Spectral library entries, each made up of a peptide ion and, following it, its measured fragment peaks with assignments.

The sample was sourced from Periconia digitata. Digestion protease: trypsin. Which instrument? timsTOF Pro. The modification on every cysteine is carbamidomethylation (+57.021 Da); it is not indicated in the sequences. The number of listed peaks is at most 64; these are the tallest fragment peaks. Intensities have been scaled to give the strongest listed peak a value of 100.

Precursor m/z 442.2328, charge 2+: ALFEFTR
m/z 291.1310: 1, m/z 388.1920: 2, m/z 407.2020: 2, m/z 412.1950: 2, m/z 423.2310: 13 y3+,
m/z 457.1280: 1, m/z 534.2410: 2, m/z 552.2730: 29 y4+, m/z 620.2740: 1, m/z 665.2930: 1,
m/z 681.3300: 2 y5-H2O+, m/z 682.3180: 4 y5-NH3+, m/z 684.3930: 1, m/z 699.3410: 100 y5+, m/z 812.4290: 3 y6+,
m/z 979.4660: 1
Match probability: 99%

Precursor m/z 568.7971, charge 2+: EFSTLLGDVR
m/z 119.4770: 1, m/z 249.1240: 9 a2+, m/z 267.1690: 1, m/z 274.0490: 2, m/z 274.1830: 12 y2+,
m/z 277.1260: 1, m/z 284.1660: 3, m/z 294.1350: 2, m/z 300.1320: 3, m/z 319.1320: 2,
m/z 328.1400: 2, m/z 336.1470: 2 a3+, m/z 371.2000: 1 y3-H2O+, m/z 390.1940: 2, m/z 399.1660: 2,
m/z 401.1770: 7, m/z 411.1610: 14, m/z 413.2340: 2, m/z 415.2110: 3, m/z 420.1730: 3,
m/z 422.2460: 1, m/z 429.1720: 14, m/z 439.7320: 1, m/z 446.2330: 38 y4+, m/z 447.1940: 5,
m/z 459.2200: 2, m/z 463.2320: 2, m/z 466.2080: 2, m/z 480.2270: 2, m/z 488.2500: 2,
m/z 497.2570: 2, m/z 499.2400: 3, m/z 501.2580: 1, m/z 504.6550: 2, m/z 524.2410: 2,
m/z 526.2910: 4, m/z 541.7790: 2, m/z 542.2570: 13, m/z 545.3130: 1, m/z 550.2730: 3,
m/z 559.3140: 81 y5+, m/z 560.2980: 11, m/z 578.2800: 2 b5+, m/z 604.3160: 1, m/z 628.3310: 2,
m/z 654.3570: 2, m/z 672.4000: 47 y6+, m/z 674.3540: 5, m/z 691.3600: 1 b6+, m/z 721.4100: 1,
m/z 749.3890: 2, m/z 773.4450: 38 y7+, m/z 824.4490: 3, m/z 826.3070: 2, m/z 842.4580: 5 y8-H2O+,
m/z 858.4310: 2, m/z 860.4780: 100 y8+, m/z 862.4780: 7, m/z 893.4400: 1, m/z 971.5160: 2,
m/z 977.5300: 2, m/z 1007.5360: 3 y9+, m/z 1063.5680: 3, m/z 1065.5081: 6
Match probability: 99%